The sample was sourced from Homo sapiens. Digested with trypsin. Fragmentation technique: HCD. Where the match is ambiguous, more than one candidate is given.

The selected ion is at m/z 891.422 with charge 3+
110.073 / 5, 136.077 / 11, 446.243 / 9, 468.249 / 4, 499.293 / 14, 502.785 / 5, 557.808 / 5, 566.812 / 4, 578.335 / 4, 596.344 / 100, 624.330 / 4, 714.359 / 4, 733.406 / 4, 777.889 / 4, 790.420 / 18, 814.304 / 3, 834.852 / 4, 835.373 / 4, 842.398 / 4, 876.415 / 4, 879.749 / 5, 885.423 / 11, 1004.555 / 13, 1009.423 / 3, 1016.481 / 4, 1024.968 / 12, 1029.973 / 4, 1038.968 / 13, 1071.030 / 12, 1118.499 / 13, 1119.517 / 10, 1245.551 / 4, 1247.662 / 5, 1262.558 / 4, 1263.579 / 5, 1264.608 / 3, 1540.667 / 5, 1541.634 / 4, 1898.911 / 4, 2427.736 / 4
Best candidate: ESLSDSRDLDGSYDQLTGHPPGPTK (confidence 0.99)
Molecular formula: C112H174N32O44 | Intensity explained: 82% | Cleavages seen: 12 of 24 | Protein's organism: Homo sapiens | Order taken from the database: E1-D5, S6-D10, G11-S12, P21-T24
Ion assignments:
110.073 / 5 Imm-H, 136.077 / 11 Imm-Y, 446.243 / 9 y9^2, 468.249 / 4 unassigned, 499.293 / 14 y5, 502.785 / 5 y10^2, 557.808 / 5 y11-18^2, 566.812 / 4 y11^2, 578.335 / 4 y6-18, 596.344 / 100 y6, 624.330 / 4 y12^2, 714.359 / 4 unassigned, 733.406 / 4 y7, 777.889 / 4 y15^2, 790.420 / 18 y8, 814.304 / 3 unassigned, 834.852 / 4 b15^2, 835.373 / 4 unassigned, 842.398 / 4 unassigned, 876.415 / 4 unassigned, 879.749 / 5 unassigned, 885.423 / 11 prec-18^3, 1004.555 / 13 y10, 1009.423 / 3 unassigned, 1016.481 / 4 unassigned, 1024.968 / 12 unassigned, 1029.973 / 4 b19-18^2, 1038.968 / 13 b19^2, 1071.030 / 12 y20^2, 1118.499 / 13 b10, 1119.517 / 10 y21-18^2, 1245.551 / 4 b12-17, 1247.662 / 5 y12, 1262.558 / 4 b12, 1263.579 / 5 b24^2, 1264.608 / 3 unassigned, 1540.667 / 5 b14, 1541.634 / 4 unassigned, 1898.911 / 4 unassigned, 2427.736 / 4 unassigned